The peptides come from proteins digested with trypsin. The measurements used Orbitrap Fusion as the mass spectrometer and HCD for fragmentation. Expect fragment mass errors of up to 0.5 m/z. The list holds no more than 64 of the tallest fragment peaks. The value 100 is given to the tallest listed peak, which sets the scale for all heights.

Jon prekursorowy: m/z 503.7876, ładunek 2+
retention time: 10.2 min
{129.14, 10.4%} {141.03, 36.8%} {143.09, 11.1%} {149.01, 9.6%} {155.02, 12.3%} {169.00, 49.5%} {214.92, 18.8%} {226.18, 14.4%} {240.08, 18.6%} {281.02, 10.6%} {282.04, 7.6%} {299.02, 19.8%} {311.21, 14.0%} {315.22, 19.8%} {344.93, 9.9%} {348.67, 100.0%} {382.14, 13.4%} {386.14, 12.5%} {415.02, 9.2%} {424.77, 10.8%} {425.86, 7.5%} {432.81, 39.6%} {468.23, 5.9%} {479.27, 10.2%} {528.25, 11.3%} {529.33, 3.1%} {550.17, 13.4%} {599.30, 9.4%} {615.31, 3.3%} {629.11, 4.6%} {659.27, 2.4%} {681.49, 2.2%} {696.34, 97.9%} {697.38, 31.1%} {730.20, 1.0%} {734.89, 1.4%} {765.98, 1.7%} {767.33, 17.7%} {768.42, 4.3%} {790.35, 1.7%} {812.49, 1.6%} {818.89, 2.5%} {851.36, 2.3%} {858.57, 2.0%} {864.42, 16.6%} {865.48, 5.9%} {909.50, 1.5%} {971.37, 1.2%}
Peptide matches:
1. AAPAPAAAAPKA (prob. 99%)
Molecular formula: C45H75N13O13 | Intensity explained: 62% | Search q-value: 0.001 | Termini: one end was not made by the enzyme
Labelled peaks: 143.09 [b2], 240.08 [b3], 311.21 [b4], 315.22 [y3], 348.67 [y8^2], 386.14 [y4], 432.81 [y10^2], 468.23 [y11^2], 479.27 [b6], 528.25 [y6], 529.33 [y6 isotope], 550.17 [b7], 599.30 [y7], 696.34 [y8], 697.38 [y8 isotope], 767.33 [y9], 768.42 [y9 isotope], 864.42 [y10], 865.48 [y10 isotope]